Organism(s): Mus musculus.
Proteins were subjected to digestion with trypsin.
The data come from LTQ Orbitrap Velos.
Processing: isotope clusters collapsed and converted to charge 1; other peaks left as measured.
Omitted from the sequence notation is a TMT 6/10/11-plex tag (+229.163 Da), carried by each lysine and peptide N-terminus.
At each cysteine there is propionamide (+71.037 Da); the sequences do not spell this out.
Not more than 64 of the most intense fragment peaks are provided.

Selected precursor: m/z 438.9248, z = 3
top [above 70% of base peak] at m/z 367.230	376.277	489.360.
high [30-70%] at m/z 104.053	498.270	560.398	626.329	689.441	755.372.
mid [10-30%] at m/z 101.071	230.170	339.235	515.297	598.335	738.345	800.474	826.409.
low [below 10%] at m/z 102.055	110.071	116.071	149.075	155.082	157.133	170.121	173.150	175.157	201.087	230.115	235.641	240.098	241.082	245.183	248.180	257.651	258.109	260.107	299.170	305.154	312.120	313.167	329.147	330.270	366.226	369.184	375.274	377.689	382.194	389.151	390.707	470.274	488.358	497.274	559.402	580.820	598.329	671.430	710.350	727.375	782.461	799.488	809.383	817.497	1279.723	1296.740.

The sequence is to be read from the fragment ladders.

Neutral mass 1313.753 Da (precursor m/z 438.9248, 3+).

With water plus a proton (19.018) as the starting point, the y ladder from the C-terminus reads:
y1 376.277: +357.259 = K(+229.16)
y2 489.360: +113.083 = L/I
y3 560.398: +71.038 = A
y4 689.441: +129.043 = E
y5 817.497: +128.056 = Q
Final y -> MH+: 497.26 = possibly H + M, after taking off the terminal +229.16

b series, N-terminal end first, starting from the mass of a proton (1.007):
b1 367.230: +366.223 = H with the terminal +229.16
b2 498.270: +131.040 = M
b3 626.329: +128.059 = Q
b4 755.372: +129.043 = E
b5 826.409: +71.037 = A
Subtract the last b ion from the whole peptide (MH+, less water): 470.34 = possibly K(+229.16) + L/I

The matching sequence is HMQEALK, which has a calculated mass of 1313.753 Da. The steps do not tell L from I, so the letters chosen there are not shown by the ladders.

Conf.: very strong
Assigned peaks: 376.28 [y1+] | 367.23 [b1+] | 489.36 [y2+] | 498.27 [b2+] | 560.40 [y3+] | 626.33 [b3+] | 755.37 [b4+] | 689.44 [y4+] | 104.05 [imm(M)] | 230.17 [intact tag] | 101.07 [imm(Q)] | 598.34 [a3+] | 826.41 [b5+] | 738.35 [b4-NH3+] | 800.47 [y5-NH3+] | 339.24 [a1+] | 727.38 [a4+] | 809.38 [b5-NH3+] | 102.06 [imm(E)] | 671.43 [y4-H2O+] | 470.27 [a2+] | 260.11 [int. MQ] | 258.11 [int. QE] | 245.18 [y2++] | 110.07 [imm(H)] | 799.49 [y5-H2O+] | 305.15 [b3-NH3++] | 817.50 [y5+] | 329.15 [int. QEA] | 230.12 [int. QE-CO] | 369.18 [b4-H2O++] | 240.10 [int. QE-H2O] | 201.09 [int. EA] | 389.15 [int. MQE]